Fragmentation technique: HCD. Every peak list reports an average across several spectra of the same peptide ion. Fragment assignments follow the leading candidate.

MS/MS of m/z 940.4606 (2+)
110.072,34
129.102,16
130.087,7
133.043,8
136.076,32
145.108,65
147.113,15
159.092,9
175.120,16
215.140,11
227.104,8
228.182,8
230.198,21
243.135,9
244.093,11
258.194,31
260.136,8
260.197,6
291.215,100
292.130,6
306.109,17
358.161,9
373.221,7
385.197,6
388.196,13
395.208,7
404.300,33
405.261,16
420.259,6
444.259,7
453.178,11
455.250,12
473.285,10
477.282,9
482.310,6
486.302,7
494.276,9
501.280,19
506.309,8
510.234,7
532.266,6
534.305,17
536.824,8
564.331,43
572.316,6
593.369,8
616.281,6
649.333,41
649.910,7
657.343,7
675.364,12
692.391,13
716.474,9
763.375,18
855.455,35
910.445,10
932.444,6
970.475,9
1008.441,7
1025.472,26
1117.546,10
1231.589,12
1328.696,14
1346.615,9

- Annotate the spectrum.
  y1	291.215
y2	404.300
y3	564.331
y4	692.391
y5	855.455
y6	970.475
y7	1117.546
y8	1231.589
y9	1346.615
b1	258.194
b2	405.261
b3	534.305
b4	649.333
b5	763.375
b6	910.445
b7	1025.472
y4-NH3	675.364
b7-NH3	1008.441
a1	230.198
a3	506.309
YQ internal	292.130
immonium C(cam)	133.043
immonium Y	136.076
intact tag	145.108

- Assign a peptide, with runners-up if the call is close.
  (itraq4)-LFEDNFDYQC(cam)IK(itraq4), secure, 99%

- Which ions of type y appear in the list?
  y1, y2, y3, y4, y5, y6, y7, y8 and y9.

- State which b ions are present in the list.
  b1, b2, b3, b4, b5, b6 and b7.

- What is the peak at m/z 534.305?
  The peak at m/z 534.305 comes from b3, that is, the first 3 residues (LFE), charge 1+.